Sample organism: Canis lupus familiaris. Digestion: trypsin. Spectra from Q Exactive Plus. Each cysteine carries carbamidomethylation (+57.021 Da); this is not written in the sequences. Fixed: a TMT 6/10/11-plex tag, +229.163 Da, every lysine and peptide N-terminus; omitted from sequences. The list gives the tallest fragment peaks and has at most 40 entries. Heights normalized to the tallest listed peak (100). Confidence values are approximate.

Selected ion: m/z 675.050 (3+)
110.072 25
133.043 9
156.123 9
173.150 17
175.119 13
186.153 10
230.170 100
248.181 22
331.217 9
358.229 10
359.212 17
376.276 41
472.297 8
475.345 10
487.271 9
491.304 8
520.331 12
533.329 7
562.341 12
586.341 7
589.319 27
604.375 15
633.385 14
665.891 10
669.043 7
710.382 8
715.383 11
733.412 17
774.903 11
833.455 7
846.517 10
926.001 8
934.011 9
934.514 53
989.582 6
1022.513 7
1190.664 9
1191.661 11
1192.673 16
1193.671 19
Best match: QEMSKDLEEVK, probability 0.99
Molecular formula: C79[13C]12H154N17[15N]3O28S; Theoretical neutral mass: 2022.1276 Da; Matched intensity: 38%; Bonds covered: 6 of 10; Species: Canis lupus; Precursor neutral mass: 2022.128 Da; Residues the ladder does not order: M3-D6, L7-E8
Annotation:
m/z 230.170: intact tag
m/z 358.229: b1
m/z 376.276: y1
m/z 475.345: y2
m/z 487.271: b2
m/z 589.319: b6^2
m/z 669.043: precursor-H2O^3
m/z 710.382: b8^2
m/z 774.903: b9^2
m/z 833.455: y10^2
m/z 846.517: y5
Probable second peptide in the scan: ELNELGSK, 2+, precursor 674.40. Ions: b2 472.297, y3 520.331, b3 586.341, b4 715.383, y7 989.582